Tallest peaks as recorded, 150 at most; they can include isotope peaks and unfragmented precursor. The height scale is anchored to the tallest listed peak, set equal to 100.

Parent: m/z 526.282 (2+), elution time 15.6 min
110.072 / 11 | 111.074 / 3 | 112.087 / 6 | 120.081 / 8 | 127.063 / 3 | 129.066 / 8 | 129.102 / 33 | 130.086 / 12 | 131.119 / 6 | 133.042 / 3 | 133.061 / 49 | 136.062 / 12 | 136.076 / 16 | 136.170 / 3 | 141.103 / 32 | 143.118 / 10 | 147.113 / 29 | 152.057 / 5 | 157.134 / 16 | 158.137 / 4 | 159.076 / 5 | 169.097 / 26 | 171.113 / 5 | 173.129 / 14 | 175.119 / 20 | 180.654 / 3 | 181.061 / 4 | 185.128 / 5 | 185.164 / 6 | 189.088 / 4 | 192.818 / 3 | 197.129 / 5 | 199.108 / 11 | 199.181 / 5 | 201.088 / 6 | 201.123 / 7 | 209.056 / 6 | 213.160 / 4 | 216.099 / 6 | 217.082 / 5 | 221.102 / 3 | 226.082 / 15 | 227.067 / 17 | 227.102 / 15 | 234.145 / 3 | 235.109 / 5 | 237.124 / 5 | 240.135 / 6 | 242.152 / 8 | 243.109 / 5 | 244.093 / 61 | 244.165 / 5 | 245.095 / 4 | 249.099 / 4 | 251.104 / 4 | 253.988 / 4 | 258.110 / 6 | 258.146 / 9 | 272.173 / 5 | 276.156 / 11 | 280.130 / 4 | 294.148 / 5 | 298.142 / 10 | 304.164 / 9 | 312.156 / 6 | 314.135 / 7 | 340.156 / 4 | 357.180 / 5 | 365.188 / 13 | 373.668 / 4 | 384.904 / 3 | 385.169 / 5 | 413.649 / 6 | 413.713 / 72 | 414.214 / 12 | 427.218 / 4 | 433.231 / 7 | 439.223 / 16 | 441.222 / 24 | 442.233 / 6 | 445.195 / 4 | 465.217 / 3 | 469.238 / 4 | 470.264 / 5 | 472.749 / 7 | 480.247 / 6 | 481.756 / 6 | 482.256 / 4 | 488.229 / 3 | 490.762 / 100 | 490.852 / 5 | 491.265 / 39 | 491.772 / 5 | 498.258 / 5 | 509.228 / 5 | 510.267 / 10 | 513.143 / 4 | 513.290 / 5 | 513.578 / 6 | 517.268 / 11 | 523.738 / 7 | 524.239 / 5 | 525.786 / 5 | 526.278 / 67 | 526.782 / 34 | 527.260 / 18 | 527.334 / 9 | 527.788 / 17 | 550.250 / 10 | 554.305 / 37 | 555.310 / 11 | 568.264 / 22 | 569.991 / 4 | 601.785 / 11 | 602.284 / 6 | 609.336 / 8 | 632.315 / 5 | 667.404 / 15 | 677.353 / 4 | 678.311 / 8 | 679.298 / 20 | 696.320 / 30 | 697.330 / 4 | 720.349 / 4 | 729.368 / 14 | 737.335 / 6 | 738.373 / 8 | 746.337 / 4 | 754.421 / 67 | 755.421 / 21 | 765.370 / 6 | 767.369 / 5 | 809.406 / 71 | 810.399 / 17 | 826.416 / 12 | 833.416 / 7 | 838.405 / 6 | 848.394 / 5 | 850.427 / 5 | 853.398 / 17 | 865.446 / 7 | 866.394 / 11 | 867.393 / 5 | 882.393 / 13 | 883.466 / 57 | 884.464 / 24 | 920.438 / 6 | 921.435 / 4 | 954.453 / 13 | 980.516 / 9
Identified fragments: y1 = 175.119 | y2 = 304.164 | y3 = 441.222 | y4 = 554.305 | y6 = 754.421 | y7 = 883.466 | y7++ = 442.233 | y8 = 980.516 | y8++ = 490.762 | b2 = 169.097 | b3 = 298.142 | b4 = 385.169 | b5 = 498.258 | b8++ = 439.223 | y7-H2O = 865.446 | y7-H2O++ = 433.231 | y8-H2O++ = 481.756 | b3-H2O = 280.130 | b5-H2O = 480.247 | a2 = 141.103 | a4 = 357.180 | a5 = 470.264 | parent-H2O++ = 517.268 | parent++ = 526.278 | internal PES = 314.135 | internal PESI = 427.218 | Imm-H = 110.072 | Imm-R-NH3 = 112.087 | Imm-H isotope = 111.074 | y8-H2O++ isotope = 482.256 | y8++ isotope = 491.265 | y8++ 2nd isotope = 491.772 | parent++ isotope = 526.782 | y4 isotope = 555.310 | y6 isotope = 755.421 | y7 isotope = 884.464
ID: APESILHER
Estimated probability: 99%
Theoretical neutral mass: 1050.5458 Da | Explained intensity: 38% | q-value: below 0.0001 | Protein match: Titin (Ttn, A2ASS6) | Taxon: Mus musculus | Measured neutral mass: 1050.549 Da | Order taken from the database: none

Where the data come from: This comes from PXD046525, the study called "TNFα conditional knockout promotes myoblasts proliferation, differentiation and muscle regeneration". Source species: Mus musculus. Recorded for this sample: material: primary myoblasts; genotype: floxed control (Tnf flox); time: 2 days differentiation; extract: nuclear protein fraction. Proteolysis: trypsin. Note that the data were acquired on Orbitrap Exploris 480 with HCD fragmentation.